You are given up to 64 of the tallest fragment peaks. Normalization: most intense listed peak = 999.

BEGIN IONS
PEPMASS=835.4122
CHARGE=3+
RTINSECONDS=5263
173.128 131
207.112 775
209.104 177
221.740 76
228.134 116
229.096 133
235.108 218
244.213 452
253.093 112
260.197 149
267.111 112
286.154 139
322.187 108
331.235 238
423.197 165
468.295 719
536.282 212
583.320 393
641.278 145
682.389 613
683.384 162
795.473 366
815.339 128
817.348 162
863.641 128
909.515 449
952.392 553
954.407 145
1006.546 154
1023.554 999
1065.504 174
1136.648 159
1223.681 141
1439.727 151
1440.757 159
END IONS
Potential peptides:
  AYEH[+57.0215]EQHISESINNIVDHAIK 30%
  [+57.0215]-AYEHEQHISESINNIVDHAIK 20%
  AYE[+57.0215]HEQHISESINNIVDHAIK 10%
  AYEHE[+57.0215]QHISESINNIVDHAIK 10%
The fragments leave the site open.
Observed mass: 2503.215 Da
Fragment ions, taking the likeliest candidate: [(207.11, "a2"), (209.10, "int. HA"), (228.13, "int. IN"), (229.10, "int. NN"), (235.11, "b2"), (253.09, "int. DH"), (260.20, "y2"), (322.19, "int. HAI"), (331.24, "y3"), (423.20, "int. VDHA"), (468.30, "y4"), (583.32, "y5"), (641.28, "b10(2+)"), (682.39, "y6"), (795.47, "y7"), (815.34, "b6"), (909.52, "y8"), (952.39, "b7"), (1006.55, "y9-17"), (1023.55, "y9"), (1136.65, "y10"), (1223.68, "y11")]

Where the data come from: Experimental condition: organism: Helicobacter pylori. Peptides were generated by digestion with trypsin.